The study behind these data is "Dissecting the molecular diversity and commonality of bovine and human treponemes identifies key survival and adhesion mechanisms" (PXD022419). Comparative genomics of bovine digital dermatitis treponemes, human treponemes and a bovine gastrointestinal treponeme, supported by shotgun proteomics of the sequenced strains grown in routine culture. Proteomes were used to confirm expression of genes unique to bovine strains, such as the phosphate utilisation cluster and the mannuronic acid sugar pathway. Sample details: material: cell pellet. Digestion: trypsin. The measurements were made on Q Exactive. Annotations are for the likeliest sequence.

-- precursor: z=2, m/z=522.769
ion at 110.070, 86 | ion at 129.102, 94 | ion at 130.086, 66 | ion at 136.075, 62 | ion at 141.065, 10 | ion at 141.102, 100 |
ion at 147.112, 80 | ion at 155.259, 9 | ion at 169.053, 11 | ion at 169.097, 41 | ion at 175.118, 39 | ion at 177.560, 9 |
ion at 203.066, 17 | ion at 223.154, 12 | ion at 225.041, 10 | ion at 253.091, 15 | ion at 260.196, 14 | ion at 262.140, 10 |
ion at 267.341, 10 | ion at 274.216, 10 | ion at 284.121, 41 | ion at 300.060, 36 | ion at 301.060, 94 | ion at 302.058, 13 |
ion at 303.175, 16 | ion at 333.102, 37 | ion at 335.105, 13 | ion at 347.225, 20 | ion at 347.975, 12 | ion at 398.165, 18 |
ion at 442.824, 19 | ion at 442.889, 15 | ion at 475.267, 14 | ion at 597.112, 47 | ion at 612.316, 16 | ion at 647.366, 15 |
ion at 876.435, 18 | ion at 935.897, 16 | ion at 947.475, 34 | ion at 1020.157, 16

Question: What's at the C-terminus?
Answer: Lysine (K)

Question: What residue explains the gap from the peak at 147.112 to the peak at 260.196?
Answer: gap=113.084; residue=leucine or isoleucine (L/I); residue mass=113.084

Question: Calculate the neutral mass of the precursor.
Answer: The value is 1043.523 Da, the product of (m/z − 1.00728) and 2.

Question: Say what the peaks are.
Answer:
ion	m/z
y1	147.112
y2	260.196
y3	347.225
y7	647.366
y9	876.435
y10	947.475
b2	169.097
b3	284.121
b4	398.165
y1-H2O	129.102
y1-NH3	130.086
a2	141.102

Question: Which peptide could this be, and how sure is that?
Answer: PADNSAAASIK [99%]

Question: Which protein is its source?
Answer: OmpA-like domain-containing protein (HMPREF9195_00885, A0AA87NSX2, Treponema medium), residues 1053 to 1063.

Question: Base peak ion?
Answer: What appears at m/z 141.102 is a2, namely the first 2 residues (PA), charge 1+, minus CO.